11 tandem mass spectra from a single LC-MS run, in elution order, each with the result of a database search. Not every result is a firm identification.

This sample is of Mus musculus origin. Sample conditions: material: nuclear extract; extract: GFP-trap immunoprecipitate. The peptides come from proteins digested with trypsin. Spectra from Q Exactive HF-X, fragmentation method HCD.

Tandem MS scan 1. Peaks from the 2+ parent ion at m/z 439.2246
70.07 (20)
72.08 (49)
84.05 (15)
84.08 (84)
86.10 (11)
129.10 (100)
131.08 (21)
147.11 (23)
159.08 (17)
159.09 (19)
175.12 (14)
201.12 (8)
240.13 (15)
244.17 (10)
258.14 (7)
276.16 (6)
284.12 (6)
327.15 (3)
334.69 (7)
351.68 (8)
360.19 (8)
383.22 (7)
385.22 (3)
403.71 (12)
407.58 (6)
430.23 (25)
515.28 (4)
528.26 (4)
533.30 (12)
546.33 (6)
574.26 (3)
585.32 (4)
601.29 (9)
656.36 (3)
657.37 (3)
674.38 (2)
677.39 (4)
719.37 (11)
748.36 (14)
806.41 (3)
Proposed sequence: ASWEKEK (0.99)
Fragment annotation: 147.11 = y1 | 276.16 = y2 | 533.30 = y4 | 719.37 = y5 | 360.19 = y5²⁺ | 806.41 = y6 | 403.71 = y6²⁺ | 159.08 = b2 | 129.10 = y1-H2O | 258.14 = y2-H2O | 515.28 = y4-H2O | 351.68 = y5-NH3²⁺ | 327.15 = b3-H2O | 131.08 = a2 | 430.23 = prec-H2O²⁺ | 84.05 = imm E-H2O | 84.08 = imm K-NH3 | 159.09 = imm W

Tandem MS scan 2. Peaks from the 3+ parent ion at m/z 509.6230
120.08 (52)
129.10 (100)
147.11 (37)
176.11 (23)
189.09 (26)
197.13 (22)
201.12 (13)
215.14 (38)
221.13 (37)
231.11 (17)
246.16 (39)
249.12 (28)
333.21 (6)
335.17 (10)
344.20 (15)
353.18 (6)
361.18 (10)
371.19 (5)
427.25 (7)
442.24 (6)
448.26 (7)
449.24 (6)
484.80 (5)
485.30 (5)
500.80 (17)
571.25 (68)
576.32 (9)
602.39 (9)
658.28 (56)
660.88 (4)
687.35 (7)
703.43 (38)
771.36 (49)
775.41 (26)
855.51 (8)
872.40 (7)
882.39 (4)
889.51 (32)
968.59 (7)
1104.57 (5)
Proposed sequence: STEQILATLKGHTK (0.90)
Fragment annotation: 147.11 = y1 | 442.24 = y4 | 855.51 = y8 | 968.59 = y9 | 484.80 = y9²⁺ | 189.09 = b2 | 129.10 = y1-H2O | 660.88 = y12-H2O²⁺ | 485.30 = y9²⁺ M+1
Probably co-isolated: KWTVGLSVK/2 at m/z 509.31, with 333.21 = y3 | 602.39 = y6 | 703.43 = y7 | 889.51 = y8

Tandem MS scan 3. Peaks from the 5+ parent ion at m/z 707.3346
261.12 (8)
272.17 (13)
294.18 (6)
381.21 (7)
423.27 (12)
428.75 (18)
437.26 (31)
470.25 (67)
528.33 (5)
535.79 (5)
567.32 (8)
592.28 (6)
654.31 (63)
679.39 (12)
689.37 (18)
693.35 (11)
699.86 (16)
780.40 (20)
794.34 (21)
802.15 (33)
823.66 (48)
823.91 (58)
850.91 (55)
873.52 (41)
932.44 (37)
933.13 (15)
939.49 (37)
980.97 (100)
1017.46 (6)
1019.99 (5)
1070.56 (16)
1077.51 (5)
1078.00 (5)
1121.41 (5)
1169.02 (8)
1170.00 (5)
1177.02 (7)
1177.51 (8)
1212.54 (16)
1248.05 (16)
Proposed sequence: ASGDDSQSRLPEGPSIEDHTSEGAAVPPVSSHSTK (0.60)
Fragment annotation: 939.49 = y9 | 470.25 = y9²⁺ | 1017.46 = b10 | 1177.02 = b23²⁺ | 1212.54 = b24²⁺ | 1248.05 = b25²⁺

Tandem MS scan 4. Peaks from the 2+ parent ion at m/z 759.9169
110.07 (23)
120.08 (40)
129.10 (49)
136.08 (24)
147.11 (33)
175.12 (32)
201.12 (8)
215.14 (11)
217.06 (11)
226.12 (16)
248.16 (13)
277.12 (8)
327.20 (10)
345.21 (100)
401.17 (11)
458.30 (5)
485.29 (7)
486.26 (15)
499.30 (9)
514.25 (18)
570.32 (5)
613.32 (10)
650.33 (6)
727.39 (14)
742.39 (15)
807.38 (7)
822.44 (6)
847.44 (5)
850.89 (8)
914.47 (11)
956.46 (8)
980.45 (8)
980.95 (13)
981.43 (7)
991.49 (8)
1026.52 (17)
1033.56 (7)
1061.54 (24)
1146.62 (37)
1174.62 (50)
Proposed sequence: TRLDNGVTGFIPTK (0.90)
Fragment annotation: 147.11 = y1 | 248.16 = y2 | 345.21 = y3 | 458.30 = y4 | 1033.56 = y10 | 486.26 = b4 | 914.47 = b9 | 1061.54 = b10 | 1174.62 = b11 | 129.10 = y1-H2O | 327.20 = y3-H2O | 1146.62 = a11 | 201.12 = internal VT | 120.08 = imm F

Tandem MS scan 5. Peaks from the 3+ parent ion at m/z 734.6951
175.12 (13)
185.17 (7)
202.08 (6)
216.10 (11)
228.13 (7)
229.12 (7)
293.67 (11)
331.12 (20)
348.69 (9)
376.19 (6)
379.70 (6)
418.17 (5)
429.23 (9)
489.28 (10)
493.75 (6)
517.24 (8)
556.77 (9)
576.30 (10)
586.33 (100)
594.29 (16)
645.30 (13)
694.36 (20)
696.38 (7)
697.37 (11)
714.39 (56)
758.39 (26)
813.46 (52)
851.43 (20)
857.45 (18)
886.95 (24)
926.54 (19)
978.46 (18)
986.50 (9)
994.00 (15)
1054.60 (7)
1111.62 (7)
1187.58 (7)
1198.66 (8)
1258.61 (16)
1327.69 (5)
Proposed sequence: SQDVAWQPLSLAGSADGMGRR (0.90)
Fragment annotation: 175.12 = y1 | 576.30 = y5 | 694.36 = y14²⁺ | 758.39 = y15²⁺ | 851.43 = y16²⁺ | 886.95 = y17²⁺ | 994.00 = y19²⁺ | 216.10 = b2 | 331.12 = b3

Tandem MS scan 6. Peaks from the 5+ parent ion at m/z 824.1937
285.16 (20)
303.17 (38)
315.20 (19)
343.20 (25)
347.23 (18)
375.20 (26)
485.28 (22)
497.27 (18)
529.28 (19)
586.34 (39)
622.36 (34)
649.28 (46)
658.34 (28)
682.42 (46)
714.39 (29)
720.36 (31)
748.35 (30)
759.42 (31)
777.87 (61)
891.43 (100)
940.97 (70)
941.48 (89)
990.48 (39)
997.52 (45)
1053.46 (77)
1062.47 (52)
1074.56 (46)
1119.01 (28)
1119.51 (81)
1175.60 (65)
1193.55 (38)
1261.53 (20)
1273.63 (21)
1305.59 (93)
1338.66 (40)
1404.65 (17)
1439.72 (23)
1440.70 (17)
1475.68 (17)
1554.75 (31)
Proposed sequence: SKSPPPPEEEAKDEEEDQTLVNLDTYTSDLHFQISK (0.90)
Fragment annotation: 347.23 = y3 | 622.36 = y5 | 759.42 = y6 | 1074.56 = y9 | 1175.60 = y10 | 1338.66 = y11 | 1439.72 = y12 | 720.36 = y12²⁺ | 1554.75 = y13 | 777.87 = y13²⁺ | 891.43 = y15²⁺ | 940.97 = y16²⁺ | 997.52 = y17²⁺ | 303.17 = b3 | 497.27 = b5 | 1062.47 = b19²⁺ | 1119.01 = b20²⁺ | 529.28 = y9-NH3²⁺ | 1475.68 = y25-H2O²⁺ | 285.16 = b3-H2O | 1053.46 = b19-H2O²⁺ | 343.20 = internal QTL | 941.48 = y16²⁺ M+1

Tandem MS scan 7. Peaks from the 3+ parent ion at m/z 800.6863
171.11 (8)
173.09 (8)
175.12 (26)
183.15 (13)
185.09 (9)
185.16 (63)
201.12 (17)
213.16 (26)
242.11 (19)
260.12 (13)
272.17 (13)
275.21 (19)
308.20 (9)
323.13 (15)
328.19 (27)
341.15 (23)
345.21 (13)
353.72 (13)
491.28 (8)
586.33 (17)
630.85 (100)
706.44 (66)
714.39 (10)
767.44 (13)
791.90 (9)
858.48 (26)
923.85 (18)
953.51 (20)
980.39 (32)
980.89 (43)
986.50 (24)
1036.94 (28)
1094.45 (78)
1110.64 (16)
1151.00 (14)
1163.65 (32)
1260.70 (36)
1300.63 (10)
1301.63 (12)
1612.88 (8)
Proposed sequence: VLDILEDYCM[Oxidation]WRNYEYCR (0.90)
Fragment annotation: 175.12 = y1 | 923.85 = y13²⁺ | 980.39 = y14²⁺ | 1036.94 = y15²⁺ | 1094.45 = y16²⁺ | 1151.00 = y17²⁺ | 213.16 = b2 | 328.19 = b3 | 185.16 = a2 | 980.89 = y14²⁺ M+1
Probably co-isolated: TTGIVM[Oxidation]DSGDGVTHTVPIYEGYALPHAILR/4 at m/z 800.66, with 260.12 = b3 | 706.44 = y6 | 1110.64 = y10 | 1612.88 = y14

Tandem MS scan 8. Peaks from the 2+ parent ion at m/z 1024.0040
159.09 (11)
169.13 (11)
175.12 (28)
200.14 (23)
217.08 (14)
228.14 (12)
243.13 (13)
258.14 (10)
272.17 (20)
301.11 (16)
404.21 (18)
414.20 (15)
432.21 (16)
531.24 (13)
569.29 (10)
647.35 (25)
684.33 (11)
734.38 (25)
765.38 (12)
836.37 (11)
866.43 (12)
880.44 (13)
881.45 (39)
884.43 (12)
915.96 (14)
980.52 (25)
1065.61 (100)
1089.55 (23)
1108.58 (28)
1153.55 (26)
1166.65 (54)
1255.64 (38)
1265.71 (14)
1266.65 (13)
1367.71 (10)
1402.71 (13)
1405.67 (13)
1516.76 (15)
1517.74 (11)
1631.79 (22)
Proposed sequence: SEAKDNFFQVFSPVFER (0.99)
Fragment annotation: 175.12 = y1 | 647.35 = y5 | 734.38 = y6 | 881.45 = y7 | 980.52 = y8 | 1108.58 = y9 | 1255.64 = y10 | 1402.71 = y11 | 1516.76 = y12 | 1631.79 = y13 | 880.44 = y14²⁺ | 915.96 = y15²⁺ | 217.08 = b2 | 531.24 = b5

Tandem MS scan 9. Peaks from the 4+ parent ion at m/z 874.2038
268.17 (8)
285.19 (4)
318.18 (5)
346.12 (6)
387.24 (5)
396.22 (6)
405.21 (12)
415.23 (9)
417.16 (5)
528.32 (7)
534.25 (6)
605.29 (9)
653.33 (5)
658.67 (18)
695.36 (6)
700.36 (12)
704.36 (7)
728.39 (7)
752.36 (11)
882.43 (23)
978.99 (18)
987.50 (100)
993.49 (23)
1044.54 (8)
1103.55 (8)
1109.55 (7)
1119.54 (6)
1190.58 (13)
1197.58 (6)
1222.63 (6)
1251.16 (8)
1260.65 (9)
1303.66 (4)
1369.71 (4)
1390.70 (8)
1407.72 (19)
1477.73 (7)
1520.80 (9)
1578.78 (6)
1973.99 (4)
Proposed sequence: TDEATFSKIPIGFIPLGQTSSLSHTLFAESGNK (0.99)
Fragment annotation: 318.18 = y3 | 405.21 = y4 | 534.25 = y5 | 605.29 = y6 | 752.36 = y7 | 1103.55 = y10 | 1190.58 = y11 | 1303.66 = y12 | 1390.70 = y13 | 1477.73 = y14 | 1578.78 = y15 | 882.43 = y17²⁺ | 1973.99 = y19 | 987.50 = y19²⁺ | 658.67 = y19³⁺ | 1251.16 = y24²⁺ | 346.12 = b3 | 417.16 = b4 | 993.49 = b9 | 1260.65 = b12 | 1407.72 = b13 | 704.36 = b13²⁺ | 1520.80 = b14 | 978.99 = y19-NH3²⁺ | 695.36 = b13-H2O²⁺ | 268.17 = internal PIG | 396.22 = internal PLGQ | 415.23 = internal PIGF | 528.32 = internal PIGFI

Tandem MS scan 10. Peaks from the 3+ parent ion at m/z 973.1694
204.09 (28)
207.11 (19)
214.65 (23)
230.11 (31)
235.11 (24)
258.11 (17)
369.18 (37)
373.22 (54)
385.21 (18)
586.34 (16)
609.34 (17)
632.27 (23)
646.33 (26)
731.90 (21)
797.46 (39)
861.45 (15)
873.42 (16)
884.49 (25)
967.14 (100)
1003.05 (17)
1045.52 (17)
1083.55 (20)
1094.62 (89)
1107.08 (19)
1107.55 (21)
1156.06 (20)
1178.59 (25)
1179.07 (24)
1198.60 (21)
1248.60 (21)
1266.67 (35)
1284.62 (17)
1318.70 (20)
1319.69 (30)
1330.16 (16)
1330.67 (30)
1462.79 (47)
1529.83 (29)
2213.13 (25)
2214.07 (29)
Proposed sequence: SPPPSPGALGYSSVGTPVGDPLSPVLDPTR (0.90)
Fragment annotation: 373.22 = y3 | 797.46 = y7 | 884.49 = y8 | 1094.62 = y10 | 1266.67 = y12 | 1462.79 = y14 | 731.90 = y14²⁺ | 861.45 = b10 | 369.18 = internal PVGD

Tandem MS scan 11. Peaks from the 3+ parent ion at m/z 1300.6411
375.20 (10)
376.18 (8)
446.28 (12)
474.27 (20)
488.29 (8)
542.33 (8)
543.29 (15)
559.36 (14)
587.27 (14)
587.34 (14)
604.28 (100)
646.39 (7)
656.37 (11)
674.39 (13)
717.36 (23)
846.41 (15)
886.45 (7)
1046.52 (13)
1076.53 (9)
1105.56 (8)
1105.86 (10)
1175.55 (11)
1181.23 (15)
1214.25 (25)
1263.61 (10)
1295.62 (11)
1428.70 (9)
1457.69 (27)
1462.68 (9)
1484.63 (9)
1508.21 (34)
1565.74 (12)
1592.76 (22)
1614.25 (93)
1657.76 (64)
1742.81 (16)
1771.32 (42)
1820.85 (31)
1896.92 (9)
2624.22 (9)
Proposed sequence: IFVGGLSPDTPEEKIREYFGGFGEVESIELPMDNK (0.90)
Fragment annotation: 376.18 = y3 | 604.28 = y5 | 717.36 = y6 | 846.41 = y7 | 1046.52 = y9 | 1175.55 = y10 | 474.27 = b5 | 674.39 = b7 | 886.45 = b9 | 656.37 = b7-H2O | 1462.68 = b27-NH3²⁺ | 446.28 = a5 | 646.39 = a7